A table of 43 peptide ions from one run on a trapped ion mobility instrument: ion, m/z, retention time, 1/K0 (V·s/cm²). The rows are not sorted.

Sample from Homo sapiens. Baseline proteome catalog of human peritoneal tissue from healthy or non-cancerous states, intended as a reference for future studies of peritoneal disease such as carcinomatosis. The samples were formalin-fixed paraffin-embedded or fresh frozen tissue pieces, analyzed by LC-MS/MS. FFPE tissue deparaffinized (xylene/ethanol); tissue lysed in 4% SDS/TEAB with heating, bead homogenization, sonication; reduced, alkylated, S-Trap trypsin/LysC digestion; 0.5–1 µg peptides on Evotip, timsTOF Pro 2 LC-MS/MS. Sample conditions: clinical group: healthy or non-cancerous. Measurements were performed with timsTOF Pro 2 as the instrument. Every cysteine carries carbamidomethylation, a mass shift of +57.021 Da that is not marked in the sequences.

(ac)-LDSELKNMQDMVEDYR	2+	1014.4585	70.9	1.149
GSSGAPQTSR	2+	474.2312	9.7	0.815
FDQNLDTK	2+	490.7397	16.7	0.849
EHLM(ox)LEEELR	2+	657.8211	34.8	0.954
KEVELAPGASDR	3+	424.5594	13.0	0.779
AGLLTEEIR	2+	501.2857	41.7	0.849
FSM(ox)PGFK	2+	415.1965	23.6	0.739
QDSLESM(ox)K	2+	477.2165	6.2	0.831
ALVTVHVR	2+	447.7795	19.9	0.832
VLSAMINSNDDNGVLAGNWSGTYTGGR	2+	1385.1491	67.8	1.367
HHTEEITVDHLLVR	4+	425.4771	32.6	0.764
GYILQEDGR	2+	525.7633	29.1	0.861
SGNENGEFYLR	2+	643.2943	35.5	0.913
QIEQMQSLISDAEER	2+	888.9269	61.9	1.089
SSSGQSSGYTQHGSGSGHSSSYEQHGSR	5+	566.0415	6.1	0.847
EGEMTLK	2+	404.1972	15.2	0.748
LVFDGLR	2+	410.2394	47.3	0.761
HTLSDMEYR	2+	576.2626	20.7	0.923
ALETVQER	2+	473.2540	12.4	0.813
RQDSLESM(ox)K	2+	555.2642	4.6	0.855
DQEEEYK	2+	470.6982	6.6	0.816
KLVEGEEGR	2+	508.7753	5.8	0.877
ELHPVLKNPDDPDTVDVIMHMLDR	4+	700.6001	75.2	0.946
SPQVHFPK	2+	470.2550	18.7	0.823
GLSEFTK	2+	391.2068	24.1	0.738
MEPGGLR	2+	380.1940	13.6	0.745
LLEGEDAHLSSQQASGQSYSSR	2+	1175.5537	27.4	1.238
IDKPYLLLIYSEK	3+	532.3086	65.7	0.829
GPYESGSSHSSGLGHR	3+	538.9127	7.6	0.842
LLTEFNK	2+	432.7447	29.9	0.776
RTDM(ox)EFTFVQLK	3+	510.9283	50.6	0.817
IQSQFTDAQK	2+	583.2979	16.7	0.929
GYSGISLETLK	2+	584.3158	51.2	0.909
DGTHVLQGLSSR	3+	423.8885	29.2	0.750
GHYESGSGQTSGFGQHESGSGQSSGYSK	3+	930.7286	12.7	0.982
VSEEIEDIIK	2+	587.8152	52.1	0.901
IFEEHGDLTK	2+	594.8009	20.2	0.945
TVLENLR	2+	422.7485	39.8	0.783
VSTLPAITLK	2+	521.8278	49.4	0.851
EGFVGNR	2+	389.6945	12.7	0.731
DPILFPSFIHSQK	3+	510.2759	66.0	0.842
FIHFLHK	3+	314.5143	24.1	0.687
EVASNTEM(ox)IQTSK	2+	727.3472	12.9	0.962